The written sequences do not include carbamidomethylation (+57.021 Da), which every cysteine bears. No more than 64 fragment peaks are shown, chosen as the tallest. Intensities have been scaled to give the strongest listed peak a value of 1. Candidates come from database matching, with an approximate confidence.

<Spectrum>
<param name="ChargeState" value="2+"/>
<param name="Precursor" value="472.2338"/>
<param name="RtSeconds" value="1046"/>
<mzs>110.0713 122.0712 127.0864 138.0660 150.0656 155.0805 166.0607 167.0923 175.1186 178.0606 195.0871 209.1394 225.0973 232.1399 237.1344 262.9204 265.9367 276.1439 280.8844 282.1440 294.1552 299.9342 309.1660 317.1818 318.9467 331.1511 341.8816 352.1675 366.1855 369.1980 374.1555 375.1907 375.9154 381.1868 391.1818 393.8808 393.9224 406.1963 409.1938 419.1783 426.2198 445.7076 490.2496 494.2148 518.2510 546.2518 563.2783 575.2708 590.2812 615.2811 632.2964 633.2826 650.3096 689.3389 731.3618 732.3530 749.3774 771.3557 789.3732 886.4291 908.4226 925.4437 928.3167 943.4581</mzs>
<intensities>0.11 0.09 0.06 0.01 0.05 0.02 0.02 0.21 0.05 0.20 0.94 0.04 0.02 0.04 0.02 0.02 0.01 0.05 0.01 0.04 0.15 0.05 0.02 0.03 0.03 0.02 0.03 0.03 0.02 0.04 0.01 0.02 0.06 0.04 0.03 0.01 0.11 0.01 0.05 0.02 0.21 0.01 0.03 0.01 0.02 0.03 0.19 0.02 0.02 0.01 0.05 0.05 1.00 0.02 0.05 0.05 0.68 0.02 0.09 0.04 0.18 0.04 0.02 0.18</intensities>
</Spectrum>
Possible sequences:
- GHVSHGHGR - 99%
PTMs: none
Calculated mass: 942.4532 Da
Share of listed intensity explained: 77%
Bonds covered: 8 of 8
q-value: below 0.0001
From protein: Large ribosomal subunit protein uL15 (Rpl27a, P14115)
Location: 13-21
Protein's organism: Mus musculus
Neutral mass: 942.453 Da
Order not shown by the fragments: none
Peak assignments:
110.07  H immonium
167.09  a2+
175.12  y1+
195.09  b2+
209.14  internal HV-CO
225.10  internal SH
232.14  y2+
237.13  internal HV
276.14  b3-H2O+
282.14  y5++
294.16  b3+
352.17  y3-NH3+
366.19  y7-H2O++
369.20  y3+
375.19  y7++
381.19  b4+
409.19  y4-NH3+
419.18  internal SHGH
426.22  y4+
490.25  a5+
518.25  b5+
546.25  y5-NH3+
563.28  y5+
575.27  b6+
632.30  y6-H2O+
633.28  y6-NH3+
650.31  y6+
731.36  y7-H2O+
732.35  y7-NH3+
749.38  y7+
886.43  y8+
943.46  p+

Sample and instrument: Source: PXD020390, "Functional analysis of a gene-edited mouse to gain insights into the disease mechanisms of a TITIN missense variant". Material from Mus musculus was analysed. Sample details: material: heart. Digestion enzyme: trypsin. Instrument used: Q Exactive.